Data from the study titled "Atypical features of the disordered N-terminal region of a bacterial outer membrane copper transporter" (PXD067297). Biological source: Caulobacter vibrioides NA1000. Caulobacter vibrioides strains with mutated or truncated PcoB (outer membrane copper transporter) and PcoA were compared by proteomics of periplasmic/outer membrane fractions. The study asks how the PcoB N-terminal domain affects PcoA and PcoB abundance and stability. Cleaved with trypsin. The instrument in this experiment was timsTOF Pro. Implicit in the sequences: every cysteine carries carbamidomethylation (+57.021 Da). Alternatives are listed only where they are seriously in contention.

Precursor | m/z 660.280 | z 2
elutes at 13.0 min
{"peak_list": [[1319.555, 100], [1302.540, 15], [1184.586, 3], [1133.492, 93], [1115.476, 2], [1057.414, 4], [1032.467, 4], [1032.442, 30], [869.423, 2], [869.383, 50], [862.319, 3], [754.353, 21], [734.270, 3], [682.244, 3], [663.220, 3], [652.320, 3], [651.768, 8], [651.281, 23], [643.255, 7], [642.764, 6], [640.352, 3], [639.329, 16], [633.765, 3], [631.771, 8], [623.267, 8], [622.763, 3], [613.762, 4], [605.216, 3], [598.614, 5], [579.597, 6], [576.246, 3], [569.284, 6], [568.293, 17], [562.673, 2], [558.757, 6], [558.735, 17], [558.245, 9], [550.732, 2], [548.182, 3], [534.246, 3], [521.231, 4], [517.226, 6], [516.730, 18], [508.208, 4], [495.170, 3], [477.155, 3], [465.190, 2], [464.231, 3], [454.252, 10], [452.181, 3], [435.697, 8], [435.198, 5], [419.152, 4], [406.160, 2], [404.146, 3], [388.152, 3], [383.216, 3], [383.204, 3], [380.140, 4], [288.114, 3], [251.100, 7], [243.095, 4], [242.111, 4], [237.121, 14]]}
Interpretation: GETYDDANAHAR - near certain
Monoisotopic mass: 1318.5538 Da; Matched intensity: 72%; Backbone bonds with an ion: 9 of 11; Protein's organism: Caulobacter vibrioides; Termini: one end was not made by the enzyme
Peak annotations: 288.114 b3, 383.216 y3, 435.198 y8^2, 454.252 y4, 495.170 internal TYDD, 508.208 y9-17^2, 516.730 y9^2, 558.245 y10-18^2, 558.735 y10-17^2, 568.293 y5, 622.763 y11-18^2, 623.267 y11-17^2, 631.771 y11^2, 639.329 y6, 651.281 prec-18^2, 651.768 prec-17^2, 663.220 b6-18, 734.270 b7-18, 754.353 y7, 869.383 y8, 1032.442 y9, 1115.476 y10-18, 1133.492 y10, 1319.555 prec